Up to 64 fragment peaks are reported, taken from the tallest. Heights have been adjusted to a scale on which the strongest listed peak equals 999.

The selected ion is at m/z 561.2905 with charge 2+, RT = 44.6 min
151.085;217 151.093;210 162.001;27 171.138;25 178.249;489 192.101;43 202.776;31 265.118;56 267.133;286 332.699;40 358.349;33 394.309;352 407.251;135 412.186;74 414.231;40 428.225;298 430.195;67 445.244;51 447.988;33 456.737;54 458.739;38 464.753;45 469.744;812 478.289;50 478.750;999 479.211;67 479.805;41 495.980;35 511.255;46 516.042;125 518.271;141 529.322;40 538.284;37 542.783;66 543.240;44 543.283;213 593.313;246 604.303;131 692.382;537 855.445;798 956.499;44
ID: RLHADVYTF
Confidence: 99%
Molecular formula: C52H76N14O14; Matched intensity: 63%; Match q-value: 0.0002; Source protein: Small ribosomal subunit protein mS39 (PTCD3, Q96EY7); Species: Homo sapiens; Observed mass: 1120.566 Da; Residues whose order the peaks leave open: R1-H3
Interpreted peaks:
151.085;217[unassigned] 151.093;210[unassigned] 162.001;27[unassigned] 171.138;25[unassigned] 178.249;489[unassigned] 192.101;43[unassigned] 202.776;31[unassigned] 265.118;56[int. YT] 267.133;286[y2] 332.699;40[unassigned] 358.349;33[unassigned] 394.309;352[unassigned] 407.251;135[b3] 412.186;74[y3-H2O] 414.231;40[unassigned] 428.225;298[b7(2+)] 430.195;67[y3] 445.244;51[unassigned] 447.988;33[unassigned] 456.737;54[unassigned] 458.739;38[unassigned] 464.753;45[unassigned] 469.744;812[b8-H2O(2+)] 478.289;50[b4] 478.750;999[b8(2+)] 479.211;67[int. DVYT] 479.805;41[unassigned] 495.980;35[unassigned] 511.255;46[y4-H2O] 516.042;125[unassigned] 518.271;141[unassigned] 529.322;40[unassigned] 538.284;37[unassigned] 542.783;66[unassigned] 543.240;44[unassigned] 543.283;213[unassigned] 593.313;246[b5] 604.303;131[unassigned] 692.382;537[b6] 855.445;798[b7] 956.499;44[b8]

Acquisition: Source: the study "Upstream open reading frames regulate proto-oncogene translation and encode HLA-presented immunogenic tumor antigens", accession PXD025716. The sample was taken from Homo sapiens. Immunopeptidome study searching for HLA class I ligands derived from upstream open reading frames (uORFs) in malignant and benign tissues to find tumor-associated antigens. This deposit holds only benign CD34-enriched hematopoietic progenitor cells from five donors, each measured in 3 to 5 technical replicate injections. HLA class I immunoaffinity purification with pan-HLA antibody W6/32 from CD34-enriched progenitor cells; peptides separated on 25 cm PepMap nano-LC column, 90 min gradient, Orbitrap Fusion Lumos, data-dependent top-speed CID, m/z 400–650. Experimental condition: material: CD34-enriched hematopoietic progenitor cells from mobilized blood; clinical group: benign (no hematological malignancy); extract: HLA class I peptides (W6/32 immunoaffinity); method: nano-LC-MS/MS, Orbitrap Fusion Lumos, CID, positive. The peptides were analyzed without enzymatic digestion. The experiment used CID for fragmentation.